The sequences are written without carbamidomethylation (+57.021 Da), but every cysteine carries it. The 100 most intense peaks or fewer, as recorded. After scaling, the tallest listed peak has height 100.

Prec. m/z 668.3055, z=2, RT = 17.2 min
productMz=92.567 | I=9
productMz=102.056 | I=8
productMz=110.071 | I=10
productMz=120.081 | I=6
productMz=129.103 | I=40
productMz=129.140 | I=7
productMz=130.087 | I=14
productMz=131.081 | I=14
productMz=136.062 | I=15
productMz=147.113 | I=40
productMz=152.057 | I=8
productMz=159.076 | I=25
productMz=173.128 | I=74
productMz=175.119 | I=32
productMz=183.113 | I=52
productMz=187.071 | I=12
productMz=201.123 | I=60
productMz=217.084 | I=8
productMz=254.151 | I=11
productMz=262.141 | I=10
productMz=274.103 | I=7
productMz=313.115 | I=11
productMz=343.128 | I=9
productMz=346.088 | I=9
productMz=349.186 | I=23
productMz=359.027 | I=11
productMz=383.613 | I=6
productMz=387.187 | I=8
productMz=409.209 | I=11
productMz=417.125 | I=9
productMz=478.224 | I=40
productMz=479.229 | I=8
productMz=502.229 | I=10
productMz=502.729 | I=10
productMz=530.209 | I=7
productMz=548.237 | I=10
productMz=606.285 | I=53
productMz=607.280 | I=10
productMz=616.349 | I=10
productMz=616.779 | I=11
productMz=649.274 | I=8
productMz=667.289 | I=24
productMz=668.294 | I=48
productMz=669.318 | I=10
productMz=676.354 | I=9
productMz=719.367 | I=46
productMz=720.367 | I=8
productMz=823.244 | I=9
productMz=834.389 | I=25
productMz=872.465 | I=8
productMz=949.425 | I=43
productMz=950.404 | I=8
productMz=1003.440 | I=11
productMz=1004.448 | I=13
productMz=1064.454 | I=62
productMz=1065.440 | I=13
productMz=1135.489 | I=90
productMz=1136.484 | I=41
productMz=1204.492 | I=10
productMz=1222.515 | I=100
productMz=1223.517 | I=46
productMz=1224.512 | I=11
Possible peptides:
  ISADDDLQESSR (confident)
Modified residues: none
Formula: C52H86N16O25
From protein: Negative elongation factor E (NELFE, P18615)
Measured neutral mass: 1334.596 Da
Order not fixed by the main ion series: none
Fragment annotation: y11 1222.515; y10 1135.489; a2 173.128; y9 1064.454; b2 201.123; y5 606.285; b2-H2O 183.113; y11 isotope 1223.517; y6 719.367; y8 949.425; y10 isotope 1136.484; y4 478.224; y1 175.119; y7 834.389; int(SA) 159.076; y3 349.186; int(SA-CO) 131.081; int(AD) 187.071; y11 2nd isotope 1224.512; b3-H2O 254.151; y11-H2O 1204.492; int(DDD) 346.088; int(ADDD) 417.125; y4 isotope 479.229; y6 isotope 720.367; b4 387.187; imm. E 102.056; int(ES) 217.084; int(SAD) 274.103

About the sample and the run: The sample material stems from Homo sapiens. Conditions of this sample: run type: fraction series; strain: Hep3B; material: cells; health: hepatocellular carcinoma; method: Q Exactive, data-dependent LC-MS/MS; fraction: fraction 13. Fragmentation by HCD.